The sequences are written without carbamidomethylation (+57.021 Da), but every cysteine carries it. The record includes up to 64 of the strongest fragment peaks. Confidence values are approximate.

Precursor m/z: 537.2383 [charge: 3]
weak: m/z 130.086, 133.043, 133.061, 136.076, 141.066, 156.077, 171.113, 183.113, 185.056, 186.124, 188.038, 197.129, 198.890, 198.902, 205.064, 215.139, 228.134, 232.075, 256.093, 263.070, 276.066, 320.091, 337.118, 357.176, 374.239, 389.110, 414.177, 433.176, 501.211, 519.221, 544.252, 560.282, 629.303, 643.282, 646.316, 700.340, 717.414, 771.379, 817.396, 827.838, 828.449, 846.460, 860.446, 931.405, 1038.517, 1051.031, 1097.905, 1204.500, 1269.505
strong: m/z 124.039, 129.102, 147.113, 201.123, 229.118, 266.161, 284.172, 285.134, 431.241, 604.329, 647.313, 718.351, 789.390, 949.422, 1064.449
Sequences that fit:
1. VEIGM[+15.9949]DCAASEFHK 99%
Formula: C67H104N18O24S2 | Calculated monoisotopic mass: 1608.6912 Da | Bonds covered: 10 of 13 | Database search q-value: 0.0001 | Observed mass: 1608.693 Da
Peaks accounted for: {"y(1) +K": 147.113, "y(2) +H": 284.172, "y(3) +F": 431.241, "y(4) +E": 560.282, "y(5) +S": 647.313, "y(6) +A": 718.351, "y(7) +A": 789.390, "y(8) +C": 949.422, "y(9) +D": 1064.449, "b(2) +VE": 229.118, "y(1)-H2O": 129.102, "y(1)-NH3": 130.086, "y(2)-H2O": 266.161, "y(5)-H2O": 629.303, "y(6)-H2O": 700.340, "y(7)-H2O": 771.379, "y(8)-H2O": 931.405, "y(11)-CH4SO": 1204.500, "b(6)-H2O": 643.282, "a(2)": 201.123, "internal-IG": 171.113, "internal-GM[+15.9949]": 205.064, "internal-CA": 232.075, "internal-M[+15.9949]D": 263.070, "internal-DC": 276.066, "internal-FH": 285.134, "internal-GM[+15.9949]D": 320.091, "internal-EFH": 414.177, "internal-IGM[+15.9949]D": 433.176, "internal-SEFH": 501.211, "imm C(cam)": 133.043}

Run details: Species: Schistosoma mansoni. Sample details: material: esophageal fragment; time: adult, 45 days after mouse infection. Digested with trypsin.